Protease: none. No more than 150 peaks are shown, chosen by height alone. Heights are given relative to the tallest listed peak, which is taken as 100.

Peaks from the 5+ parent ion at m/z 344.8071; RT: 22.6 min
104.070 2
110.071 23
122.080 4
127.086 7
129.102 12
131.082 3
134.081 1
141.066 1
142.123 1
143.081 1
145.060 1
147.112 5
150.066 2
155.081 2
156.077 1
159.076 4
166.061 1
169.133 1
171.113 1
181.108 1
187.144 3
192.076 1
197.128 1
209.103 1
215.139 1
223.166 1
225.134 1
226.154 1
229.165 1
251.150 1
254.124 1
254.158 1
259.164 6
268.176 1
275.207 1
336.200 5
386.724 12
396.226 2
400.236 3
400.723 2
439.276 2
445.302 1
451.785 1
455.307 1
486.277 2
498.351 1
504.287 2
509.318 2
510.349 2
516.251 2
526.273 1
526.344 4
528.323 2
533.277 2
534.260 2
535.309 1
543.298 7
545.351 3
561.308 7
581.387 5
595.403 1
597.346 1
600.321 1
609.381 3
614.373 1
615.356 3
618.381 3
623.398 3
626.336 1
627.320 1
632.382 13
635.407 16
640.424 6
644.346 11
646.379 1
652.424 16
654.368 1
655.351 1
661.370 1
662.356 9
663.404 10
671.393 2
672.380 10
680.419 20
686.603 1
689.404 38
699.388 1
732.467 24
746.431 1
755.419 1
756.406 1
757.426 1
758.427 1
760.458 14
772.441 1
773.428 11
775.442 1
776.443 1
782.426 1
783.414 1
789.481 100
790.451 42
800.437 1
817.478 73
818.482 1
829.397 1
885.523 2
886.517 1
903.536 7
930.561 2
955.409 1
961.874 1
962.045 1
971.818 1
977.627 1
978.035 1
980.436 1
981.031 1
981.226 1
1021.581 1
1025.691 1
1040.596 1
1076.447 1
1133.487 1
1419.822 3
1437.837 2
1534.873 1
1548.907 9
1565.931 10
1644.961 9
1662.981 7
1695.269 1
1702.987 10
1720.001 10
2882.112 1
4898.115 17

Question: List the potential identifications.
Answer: GPKRVAAHITGSNRKK
Assignment confidence: 99%

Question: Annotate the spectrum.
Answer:
- 110.07: imm(H)
- 127.09: a2
- 129.10: y1-18
- 131.08: int(TG-28)
- 141.07: int(TG-18)
- 143.08: int(AA)
- 145.06: int(GS)
- 147.11: y1
- 155.08: b2
- 159.08: int(TG)
- 171.11: int(VA)
- 181.11: int(AH-28)
- 187.14: int(IT-28)
- 197.13: int(IT-18)
- 209.10: int(AH)
- 215.14: int(IT)
- 226.15: int(PK)
- 251.15: int(HI)
- 275.21: y2
- 336.20: y6-18^2
- 386.72: y7-18^2
- 400.24: b8-18^2
- 439.28: b4
- 455.31: int(KRVA)
- 486.28: int(SNRK)
- 528.32: y4-17
- 545.35: y4
- 581.39: a6
- 609.38: b6
- 614.37: y5-18
- 615.36: y5-17
- 623.40: int(PKRVAA)
- 632.38: y5
- 652.42: a7
- 671.39: y6-18
- 672.38: y6-17
- 680.42: b7
- 689.40: y6
- 772.44: y7-18
- 773.43: y7-17
- 789.48: a8
- 790.45: y7
- 817.48: b8
- 818.48: b8 iso1
- 885.52: y8-18
- 903.54: y8
- 930.56: b9
- 1040.60: y9
- 1419.82: y13-18
- 1437.84: y13
- 1548.91: y14-17
- 1565.93: y14
- 1644.96: y15-18
- 1662.98: y15
- 1720.00: precursor